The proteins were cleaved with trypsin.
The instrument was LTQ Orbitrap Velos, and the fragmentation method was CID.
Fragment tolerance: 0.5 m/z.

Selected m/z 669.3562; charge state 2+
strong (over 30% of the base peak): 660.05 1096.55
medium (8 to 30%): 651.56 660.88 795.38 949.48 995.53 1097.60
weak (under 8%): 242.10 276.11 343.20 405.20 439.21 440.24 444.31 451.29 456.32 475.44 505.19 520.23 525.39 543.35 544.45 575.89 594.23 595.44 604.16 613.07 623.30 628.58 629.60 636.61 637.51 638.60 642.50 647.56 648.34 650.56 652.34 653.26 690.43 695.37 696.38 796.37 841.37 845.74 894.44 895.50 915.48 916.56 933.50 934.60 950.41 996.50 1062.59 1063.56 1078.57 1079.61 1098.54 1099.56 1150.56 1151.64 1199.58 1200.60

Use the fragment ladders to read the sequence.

Precursor (2+) at m/z 669.3562: neutral mass 1336.698 Da.

From a start of water plus a proton (19.018), the y ions read from the C-terminal end:
y2 276.11: +257.09 = maybe A + W, or E + K/Q, or R + T; order not shown
y3 405.20: +129.09 = E
y4 520.23: +115.03 = D
y5 648.34: +128.11 = K/Q
y6 795.38: +147.04 = F
y7 894.44: +99.06 = V
y8 995.53: +101.09 = T
y9 1096.55: +101.02 = T
Final y -> MH+: 241.16 = maybe K/Q + L/I; order not shown

From the N-terminus, the b series, with one proton (1.007) as its origin:
b2 242.10: +241.09 = maybe K/Q + L/I; order not shown
b4 444.31: +202.21 = maybe A + M, or C + V, or D + S, or T + T; order not shown
b5 543.35: +99.04 = V
b6 690.43: +147.08 = F
b8 933.50: +243.07 = maybe D + K/Q, or E + N, or G + W, or R + S; order not shown
b9 1062.59: +129.09 = E
From the last b ion to the whole peptide (MH+, less water): 257.10 = maybe A + W, or E + K/Q, or R + T; order not shown

Reading, N- to C-terminus: <241.09>TTVF(K/Q)DE<257.09> (unresolved stretches are given as masses).

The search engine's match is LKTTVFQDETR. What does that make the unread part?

241.09 = LK (calculated 241.179)
257.09 = TR (calculated 257.149)
Total: 1336.699 Da calculated, 1336.698 Da from the precursor.

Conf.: 0.99
Peak labels: 276.11 y2 +TR; 405.20 y3 +E; 520.23 y4 +D; 648.34 y5 +Q; 795.38 y6 +F; 894.44 y7 +V; 995.53 y8 +T; 1096.55 y9 +T; 242.10 b2 +LK; 444.31 b4 +TT; 543.35 b5 +V; 690.43 b6 +F; 933.50 b8 +QD; 1062.59 b9 +E; 1078.57 y9-H2O; 525.39 b5-H2O; 915.48 b8-H2O; 916.56 b8-NH3; 660.05 p-H2O++; 544.45 b5 M+1; 796.37 y6 M+1; 895.50 y7 M+1; 934.60 b8 M+1; 996.50 y8 M+1; 1063.56 b9 M+1; 1097.60 y9 M+1